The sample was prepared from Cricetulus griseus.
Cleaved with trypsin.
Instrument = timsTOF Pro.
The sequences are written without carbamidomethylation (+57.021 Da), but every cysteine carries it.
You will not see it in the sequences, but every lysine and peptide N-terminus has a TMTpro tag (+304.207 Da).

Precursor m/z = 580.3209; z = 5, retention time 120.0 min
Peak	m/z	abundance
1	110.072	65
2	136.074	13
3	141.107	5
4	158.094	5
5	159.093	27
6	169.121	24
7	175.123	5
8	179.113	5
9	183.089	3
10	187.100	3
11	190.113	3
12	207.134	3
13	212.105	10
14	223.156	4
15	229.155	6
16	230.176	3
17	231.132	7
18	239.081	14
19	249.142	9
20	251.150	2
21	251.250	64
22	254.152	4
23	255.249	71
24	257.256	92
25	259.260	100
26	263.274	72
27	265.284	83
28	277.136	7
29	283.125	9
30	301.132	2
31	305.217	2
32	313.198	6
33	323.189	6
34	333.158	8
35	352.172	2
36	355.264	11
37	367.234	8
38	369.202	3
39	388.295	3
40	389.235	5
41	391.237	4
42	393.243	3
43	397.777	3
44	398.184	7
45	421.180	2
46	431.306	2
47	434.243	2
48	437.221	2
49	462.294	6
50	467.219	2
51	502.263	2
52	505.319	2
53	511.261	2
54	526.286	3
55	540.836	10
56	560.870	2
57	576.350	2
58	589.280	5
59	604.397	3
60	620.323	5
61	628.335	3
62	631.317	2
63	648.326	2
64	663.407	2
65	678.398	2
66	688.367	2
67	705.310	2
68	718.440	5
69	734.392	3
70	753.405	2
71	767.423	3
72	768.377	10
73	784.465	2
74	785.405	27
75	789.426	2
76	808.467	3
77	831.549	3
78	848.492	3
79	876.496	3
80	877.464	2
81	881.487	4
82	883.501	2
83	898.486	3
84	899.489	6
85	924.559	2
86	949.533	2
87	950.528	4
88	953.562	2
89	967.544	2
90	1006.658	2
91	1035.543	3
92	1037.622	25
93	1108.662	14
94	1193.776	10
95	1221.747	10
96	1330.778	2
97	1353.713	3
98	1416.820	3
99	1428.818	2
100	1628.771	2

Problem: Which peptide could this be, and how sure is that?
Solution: GKENALMPNWLHLPVGYHGR
Estimated confidence: 99%

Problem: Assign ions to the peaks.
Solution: imm H = 110.072 | imm Y = 136.074 | y1-NH3 = 158.094 | imm W = 159.093 | int PVG = 254.152 | whole tag = 305.217 | y3-NH3 = 352.172 | int LPVG = 367.234 | y3 = 369.202 | b2 2+ = 397.777 | int PNW = 398.184 | b3 2+ = 462.294 | y5 = 589.280 | int PNWLH = 648.326 | y7-NH3 = 768.377 | y7 = 785.405 | y8 = 898.486 | y9 = 1035.543 | b4 = 1037.622 | b5 = 1108.662 | b6 = 1221.747 | b19-NH3 2+ = 1353.713

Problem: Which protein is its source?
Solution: Fumarylacetoacetase (Fah, A0A3L7HX59), residues 143 to 162 (not unique: other genes encoding it, 1).

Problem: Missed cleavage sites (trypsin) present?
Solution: 1 in total, after K2.

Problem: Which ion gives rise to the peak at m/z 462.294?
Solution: The peak at m/z 462.294 is b3 2+: the first 3 residues (GKE), charge 2+.